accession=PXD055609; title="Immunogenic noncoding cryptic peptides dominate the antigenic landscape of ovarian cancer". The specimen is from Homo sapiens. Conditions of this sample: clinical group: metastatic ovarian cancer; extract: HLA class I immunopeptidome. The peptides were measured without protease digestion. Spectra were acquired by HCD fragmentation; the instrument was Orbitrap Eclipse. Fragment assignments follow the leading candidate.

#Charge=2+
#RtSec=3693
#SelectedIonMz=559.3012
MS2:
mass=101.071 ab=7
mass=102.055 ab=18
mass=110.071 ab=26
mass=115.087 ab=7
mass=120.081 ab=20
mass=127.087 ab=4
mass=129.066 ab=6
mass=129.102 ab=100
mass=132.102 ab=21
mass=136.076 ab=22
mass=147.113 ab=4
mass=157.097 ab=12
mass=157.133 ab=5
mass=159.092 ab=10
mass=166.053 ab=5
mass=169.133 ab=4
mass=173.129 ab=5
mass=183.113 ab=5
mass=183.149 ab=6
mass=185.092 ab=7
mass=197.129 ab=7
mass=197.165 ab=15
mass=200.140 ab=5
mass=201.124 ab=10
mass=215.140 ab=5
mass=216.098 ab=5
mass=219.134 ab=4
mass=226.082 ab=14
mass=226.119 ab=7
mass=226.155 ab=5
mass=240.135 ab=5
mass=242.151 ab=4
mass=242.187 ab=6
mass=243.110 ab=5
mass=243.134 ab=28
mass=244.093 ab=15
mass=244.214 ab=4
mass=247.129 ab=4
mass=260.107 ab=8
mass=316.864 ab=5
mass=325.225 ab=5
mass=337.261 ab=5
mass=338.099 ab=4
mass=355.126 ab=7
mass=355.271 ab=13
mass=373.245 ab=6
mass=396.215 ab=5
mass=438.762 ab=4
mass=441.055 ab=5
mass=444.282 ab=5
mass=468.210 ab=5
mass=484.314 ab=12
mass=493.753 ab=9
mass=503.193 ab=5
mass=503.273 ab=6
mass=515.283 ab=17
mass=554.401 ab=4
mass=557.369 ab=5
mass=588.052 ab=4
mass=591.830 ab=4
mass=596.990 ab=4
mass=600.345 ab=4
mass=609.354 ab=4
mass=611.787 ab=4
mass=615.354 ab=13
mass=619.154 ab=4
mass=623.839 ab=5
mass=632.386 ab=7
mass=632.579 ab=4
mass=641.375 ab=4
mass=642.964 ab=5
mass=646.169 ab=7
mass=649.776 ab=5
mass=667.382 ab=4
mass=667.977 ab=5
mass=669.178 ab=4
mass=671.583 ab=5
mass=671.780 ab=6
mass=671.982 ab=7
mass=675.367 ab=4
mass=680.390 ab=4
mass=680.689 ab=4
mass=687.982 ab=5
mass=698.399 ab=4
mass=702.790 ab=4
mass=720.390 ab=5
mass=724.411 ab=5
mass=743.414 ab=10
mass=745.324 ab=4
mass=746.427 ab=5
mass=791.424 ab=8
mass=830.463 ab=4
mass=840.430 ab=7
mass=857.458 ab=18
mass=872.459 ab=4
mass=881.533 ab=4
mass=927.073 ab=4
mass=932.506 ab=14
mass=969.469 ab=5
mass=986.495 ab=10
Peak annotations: 132.102 [y(1) +L] | 242.187 [b(2) +KI] | 355.271 [b(3) +L] | 484.314 [b(4) +E] | 615.354 [b(5) +M] | 743.414 [b(6) +Q] | 857.458 [b(7) +N] | 986.495 [b(8) +E] | 493.753 [b(8)++] | 243.134 [y(2)-H2O] | 745.324 [y(6)-H2O] | 337.261 [b(3)-H2O] | 840.430 [b(7)-NH3] | 969.469 [b(8)-NH3] | 101.071 [immonium Q] | 102.055 [immonium E]
Proposed peptide: KILEMQNEL
Assignment confidence: near certain, 99%
Modifications: none | Chemical formula: C48H84N12O16S | Error: +2.6 ppm | Explained intensity: 23% | Cleavages seen: 7 of 8 | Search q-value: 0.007 | From protein: Protein bicaudal D homolog 1 (BICD1, Q96G01) | Residues: 108-116 | Species: Homo sapiens | Observed mass: 1116.588 Da | Order taken from the database: K1-I2